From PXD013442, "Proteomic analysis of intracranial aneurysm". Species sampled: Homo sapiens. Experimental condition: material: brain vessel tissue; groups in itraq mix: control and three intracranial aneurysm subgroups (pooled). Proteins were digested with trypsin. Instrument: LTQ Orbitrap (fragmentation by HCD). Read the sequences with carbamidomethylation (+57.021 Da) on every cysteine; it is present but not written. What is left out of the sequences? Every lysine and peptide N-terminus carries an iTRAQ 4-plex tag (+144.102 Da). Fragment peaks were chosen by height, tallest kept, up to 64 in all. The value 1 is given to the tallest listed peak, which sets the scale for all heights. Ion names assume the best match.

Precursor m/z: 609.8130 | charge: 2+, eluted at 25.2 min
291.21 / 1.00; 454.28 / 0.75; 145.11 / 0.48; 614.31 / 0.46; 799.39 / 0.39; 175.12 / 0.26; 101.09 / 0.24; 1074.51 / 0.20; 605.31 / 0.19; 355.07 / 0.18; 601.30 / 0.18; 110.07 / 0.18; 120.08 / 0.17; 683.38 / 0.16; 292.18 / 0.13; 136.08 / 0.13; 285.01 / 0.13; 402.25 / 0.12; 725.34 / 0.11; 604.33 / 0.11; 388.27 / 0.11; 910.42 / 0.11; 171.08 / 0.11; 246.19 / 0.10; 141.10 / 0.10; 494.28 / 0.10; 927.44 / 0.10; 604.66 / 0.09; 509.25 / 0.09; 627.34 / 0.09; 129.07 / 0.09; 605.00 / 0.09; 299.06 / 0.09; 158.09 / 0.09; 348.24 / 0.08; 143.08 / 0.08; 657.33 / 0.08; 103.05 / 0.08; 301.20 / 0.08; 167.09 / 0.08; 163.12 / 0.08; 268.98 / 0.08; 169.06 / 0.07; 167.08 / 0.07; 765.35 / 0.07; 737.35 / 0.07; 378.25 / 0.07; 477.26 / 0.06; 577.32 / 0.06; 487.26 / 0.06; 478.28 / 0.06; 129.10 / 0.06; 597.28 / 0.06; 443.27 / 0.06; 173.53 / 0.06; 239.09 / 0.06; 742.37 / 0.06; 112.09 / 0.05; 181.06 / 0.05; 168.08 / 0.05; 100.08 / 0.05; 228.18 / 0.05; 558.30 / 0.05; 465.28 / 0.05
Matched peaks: {"imm(F)": 120.08, "imm(Y)": 136.08, "intact tag": 145.11, "y1": 291.21, "b1": 292.18, "y2": 454.28, "b3": 477.26, "a4": 577.32, "y3-NH3": 597.28, "precursor-NH3++": 601.30, "b4": 605.31, "y3": 614.31, "y4-NH3": 725.34, "a5": 737.35, "y4": 742.37, "b5": 765.35, "y5": 799.39, "y6-NH3": 910.42, "y6": 927.44}
Possible peptides: {"FQGQCYK": "high"}
Modified residues: only the fixed ones; Chemical formula: C49[13C]6H83N13[15N]2O14S; Monoisotopic mass: 1217.6107 Da; Mass error: +0.6 ppm; Bonds covered: 6 of 6; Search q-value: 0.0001; Source protein: Versican core protein (VCAN, P13611); Protein positions: 3176-3182; Precursor neutral mass: 1217.611 Da